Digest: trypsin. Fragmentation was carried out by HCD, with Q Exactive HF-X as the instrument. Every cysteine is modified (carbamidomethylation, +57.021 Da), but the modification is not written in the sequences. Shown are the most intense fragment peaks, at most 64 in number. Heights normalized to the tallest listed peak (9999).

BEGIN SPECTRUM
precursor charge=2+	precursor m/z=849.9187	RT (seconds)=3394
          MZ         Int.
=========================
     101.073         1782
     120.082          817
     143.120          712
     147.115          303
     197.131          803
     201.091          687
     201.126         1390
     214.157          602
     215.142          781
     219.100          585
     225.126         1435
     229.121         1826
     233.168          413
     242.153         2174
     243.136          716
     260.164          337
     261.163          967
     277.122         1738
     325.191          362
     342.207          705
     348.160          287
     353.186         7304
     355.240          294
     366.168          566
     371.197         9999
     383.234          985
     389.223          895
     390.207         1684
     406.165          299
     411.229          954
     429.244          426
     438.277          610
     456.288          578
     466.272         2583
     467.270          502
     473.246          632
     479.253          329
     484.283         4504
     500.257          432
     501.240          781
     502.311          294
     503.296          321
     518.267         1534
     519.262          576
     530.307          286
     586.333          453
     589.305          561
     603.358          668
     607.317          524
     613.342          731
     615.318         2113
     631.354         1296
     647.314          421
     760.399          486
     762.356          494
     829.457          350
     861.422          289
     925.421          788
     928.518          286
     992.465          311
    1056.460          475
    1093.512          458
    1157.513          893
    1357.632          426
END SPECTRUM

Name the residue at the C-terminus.
Lysine, i.e. K.

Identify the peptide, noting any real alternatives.
DLLSLTMYM(ox)PQNEK - 99%

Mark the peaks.
147.115,y1
390.207,y3
518.267,y4
615.318,y5
762.356,y6
925.421,y7
1056.460,y8
1157.513,y9
1357.632,y11
229.121,b2
342.207,b3
429.244,b4
500.257,y4-H2O
501.240,y4-NH3
861.422,y7-CH4SO
992.465,y8-CH4SO
1093.512,y9-CH4SO
411.229,b4-H2O
201.126,a2
101.073,imm. Q